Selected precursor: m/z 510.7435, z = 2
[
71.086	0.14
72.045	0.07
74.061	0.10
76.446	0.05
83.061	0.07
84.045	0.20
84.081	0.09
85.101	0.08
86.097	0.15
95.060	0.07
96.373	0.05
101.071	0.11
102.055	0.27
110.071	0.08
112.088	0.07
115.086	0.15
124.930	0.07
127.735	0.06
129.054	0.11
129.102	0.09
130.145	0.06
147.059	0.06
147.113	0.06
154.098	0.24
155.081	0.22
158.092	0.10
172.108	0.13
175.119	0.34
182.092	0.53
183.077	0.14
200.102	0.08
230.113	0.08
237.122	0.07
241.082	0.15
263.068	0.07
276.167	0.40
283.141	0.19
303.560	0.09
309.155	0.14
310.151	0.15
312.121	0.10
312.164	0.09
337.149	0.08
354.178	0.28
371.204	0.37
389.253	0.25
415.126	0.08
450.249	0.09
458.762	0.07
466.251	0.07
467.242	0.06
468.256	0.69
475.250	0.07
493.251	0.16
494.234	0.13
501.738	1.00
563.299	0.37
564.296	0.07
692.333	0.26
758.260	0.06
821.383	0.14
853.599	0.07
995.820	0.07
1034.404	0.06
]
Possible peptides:
* QAEEC[+71.0371]ITR (99%)
Mods: propionamide on C5 | Precursor mass error: +1.8 ppm | Bonds covered: 6 of 7 | Protein match: Glutathione S-transferase LANCL1 (LANCL1, F1MVX2) | Position in protein: 129-136 | Protein's organism: Bos taurus | Measured neutral mass: 1019.472 Da | Order not fixed by the main ion series: Q1-A2
Annotation: {"parent-H2O++": 501.738, "b2-H2O": 182.092, "y2": 276.167, "y4": 563.299, "y1": 175.119, "immonium E": 102.055, "y5": 692.333, "y3": 389.253, "immonium E-H2O": 84.045, "immonium L/I": 86.097, "y6": 821.383, "b2-NH3": 183.077, "a2": 172.108, "a1": 101.071, "y1-NH3": 158.092, "immonium T": 74.061, "b3-NH3": 312.121, "b2": 200.102, "immonium R-NH3": 112.088}

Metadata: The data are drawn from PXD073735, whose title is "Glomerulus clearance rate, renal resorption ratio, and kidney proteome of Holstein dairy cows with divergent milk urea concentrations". The sample originates from Bos taurus. Enzyme: trypsin. Spectrometer: Q Exactive HF.